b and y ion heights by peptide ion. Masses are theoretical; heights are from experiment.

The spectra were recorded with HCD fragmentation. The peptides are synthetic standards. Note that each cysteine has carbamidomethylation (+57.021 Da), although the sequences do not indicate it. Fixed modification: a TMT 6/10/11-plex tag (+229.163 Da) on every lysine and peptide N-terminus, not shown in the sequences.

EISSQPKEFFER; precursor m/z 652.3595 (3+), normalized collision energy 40
175.119 100 y1
226.119 4 y3^2
304.162 8 y2
359.213 84 b1
451.230 9 y3
472.297 35 b2
559.329 33 b3
591.329 20 y7^2
598.298 31 y4
614.869 15 b7^2
655.359 3 y8^2
679.390 26 b8^2
698.875 4 y9^2
727.341 9 y5
742.391 10 y10^2
752.924 10 b9^2
774.419 34 b5
798.933 13 y11^2
826.458 4 b10^2
871.472 3 b6
890.980 14 b11^2
1084.599 3 y6
1181.652 17 y7
1396.742 3 y9
1483.774 5 y10
1596.858 2 y11

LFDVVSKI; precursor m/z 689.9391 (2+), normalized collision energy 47
343.254 35 b1
489.360 9 y2
490.323 10 b2
576.392 19 y3
605.350 100 b3
675.460 10 y4
704.418 23 b4
774.529 8 y5
803.486 8 b5
889.556 4 y6
890.518 3 b6
1036.624 3 y7

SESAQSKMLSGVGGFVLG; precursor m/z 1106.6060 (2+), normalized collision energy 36
317.202 8 b1
446.245 12 b2
533.277 8 b3
604.314 7 b4
697.407 6 y12^2
710.897 36 b9^2
732.373 14 b5
754.413 26 b10^2
782.924 43 b11^2
819.405 8 b6
832.458 42 b12^2
860.969 28 b13^2
889.480 93 b14^2
948.509 5 y17^2
963.014 100 b15^2
1012.548 47 b16^2
1069.090 12 b17^2
1176.662 8 b7
1307.703 7 b8
1420.787 6 b9

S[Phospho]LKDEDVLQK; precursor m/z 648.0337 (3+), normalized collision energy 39
376.276 100 y1
397.169 15 b1
434.259 12 b3^2
491.772 17 b4^2
504.334 59 y2
556.294 4 b5^2
613.807 23 b6^2
617.418 51 y3
663.341 5 b7^2
716.487 45 y4
716.924 5 y8^2
773.466 11 y9^2
831.514 9 y5
960.556 17 y6
1075.583 8 y7

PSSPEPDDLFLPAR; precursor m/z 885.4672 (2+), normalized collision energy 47
175.119 100 y1
246.156 6 y2
327.223 3 b1
343.209 63 y3
414.255 45 b2
456.293 16 y4
501.287 40 b3
603.361 7 y5
716.445 40 y6
727.382 35 b5
831.472 15 y7
939.462 5 b7
1043.552 7 y9
1054.489 22 b8
1167.573 2 b9
1269.647 1 y11

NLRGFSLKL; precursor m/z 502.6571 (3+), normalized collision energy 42
132.102 9 y1
307.203 36 b3^2
335.714 7 b4^2
344.213 74 b1
409.248 5 b5^2
452.764 19 b6^2
457.297 46 b2
489.360 100 y2
509.306 11 b7^2
525.337 4 y7^2
581.879 8 y8^2
602.444 33 y3
613.398 4 b3
670.420 2 b4
689.476 40 y4
817.488 2 b5
836.544 6 y5
893.566 19 y6
904.520 7 b6
1017.604 15 b7

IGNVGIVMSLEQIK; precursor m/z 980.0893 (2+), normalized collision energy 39
343.254 44 b1
376.276 100 y1
400.276 22 b2
489.360 37 y2
514.319 68 b3
613.387 29 b4
617.418 30 y3
670.409 44 b5
746.461 16 y4
783.493 40 b6
859.545 9 y5
882.561 29 b7
946.577 14 y6
1013.602 12 b8
1077.618 12 y7
1100.634 8 b9
1176.686 10 y8
1213.718 3 b10
1289.770 2 y9
1342.760 6 b11
1346.792 9 y10
1445.860 2 y11
1470.819 4 b12
1583.903 1 b13
1616.924 2 y13

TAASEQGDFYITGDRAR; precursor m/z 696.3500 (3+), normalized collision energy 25
175.119 9 y1
549.788 100 y9^2
675.353 9 y6
689.367 18 b5
699.842 27 y12^2
989.474 27 b8

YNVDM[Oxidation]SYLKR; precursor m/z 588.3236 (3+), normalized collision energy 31
175.119 16 y1
266.692 2 y2^2
323.234 2 y3^2
393.234 6 b1
404.766 7 y4^2
448.282 7 y5^2
507.276 5 b2
521.799 100 y6^2
606.345 6 b3
685.869 5 y9^2
721.372 63 b4
794.926 10 b9^2
868.407 2 b5
955.439 3 b6

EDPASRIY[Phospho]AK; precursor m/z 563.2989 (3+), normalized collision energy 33
359.213 2 b1
376.276 4 y1
402.217 3 y4^2
443.235 7 b6^2
447.313 3 y2
474.240 60 b2
480.267 2 y5^2
499.777 2 b7^2
523.784 4 y6^2
607.828 100 y8^2
642.330 3 b4
656.810 2 b9^2
665.342 2 y9^2
690.343 4 y3
729.362 1 b5
803.427 4 y4

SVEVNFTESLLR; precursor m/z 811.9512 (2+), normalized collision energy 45
175.119 83 y1
288.203 13 y2
317.202 67 b1
401.287 7 y3
416.271 34 b2
488.319 28 y4
545.313 100 b3
617.362 6 y5
644.382 43 b4
718.409 4 y6
758.425 61 b5
865.478 4 y7
905.493 9 b6
979.521 4 y8
1006.541 3 b7
1078.589 6 y9
1135.583 2 b8
1207.632 2 y10
1306.700 1 y11

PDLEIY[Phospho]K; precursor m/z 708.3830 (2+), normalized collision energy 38
376.276 30 y1
442.250 100 b2
555.334 19 b3
619.305 25 y2
684.377 39 b4
732.389 22 y3
797.461 19 b5
861.432 4 y4
974.516 23 y5
1040.490 4 b6
1089.543 4 y6